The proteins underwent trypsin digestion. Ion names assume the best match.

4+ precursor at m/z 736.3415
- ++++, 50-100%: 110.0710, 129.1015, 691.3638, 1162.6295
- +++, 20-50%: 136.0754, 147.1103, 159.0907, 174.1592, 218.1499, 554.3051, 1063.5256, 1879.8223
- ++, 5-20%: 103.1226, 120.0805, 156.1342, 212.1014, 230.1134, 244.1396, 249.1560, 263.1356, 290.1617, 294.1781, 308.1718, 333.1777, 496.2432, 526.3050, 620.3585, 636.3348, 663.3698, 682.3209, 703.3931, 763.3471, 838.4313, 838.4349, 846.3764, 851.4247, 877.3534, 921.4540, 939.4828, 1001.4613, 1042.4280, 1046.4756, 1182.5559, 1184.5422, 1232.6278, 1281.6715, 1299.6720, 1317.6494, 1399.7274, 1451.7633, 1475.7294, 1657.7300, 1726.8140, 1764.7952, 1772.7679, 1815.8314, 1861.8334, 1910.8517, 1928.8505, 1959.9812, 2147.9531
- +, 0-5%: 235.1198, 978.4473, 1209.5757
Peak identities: 110.07 H immonium, 120.08 F immonium, 129.10 y1-H2O, 136.08 Y immonium, 147.11 y1, 159.09 W immonium, 212.10 internal PN, 218.15 y2, 333.18 y3, 496.24 y4, 554.31 b5, 663.37 a6, 682.32 y5, 691.36 b6, 838.43 b7, 939.48 b8, 1063.53 y9, 1317.65 b12, 1764.80 b15, 1815.83 b16-CH4SO, 1861.83 b16-H2O, 1879.82 b16, 2147.95 b19
Suggested sequence: NRPSVHFTPSHGWM(+15.99)NDPNGLWYDAK
Reliability: 85%
Competing matches: NRPSVHFTPSHGW(+15.99)MNDPNGLWYDAK, probability 10%
Positional isomers that this scan does not fully resolve.
Calculated monoisotopic mass: 2941.3354 Da; Mass error: +0.5 ppm; Matched intensity: 57%; Bond coverage: 13 of 24; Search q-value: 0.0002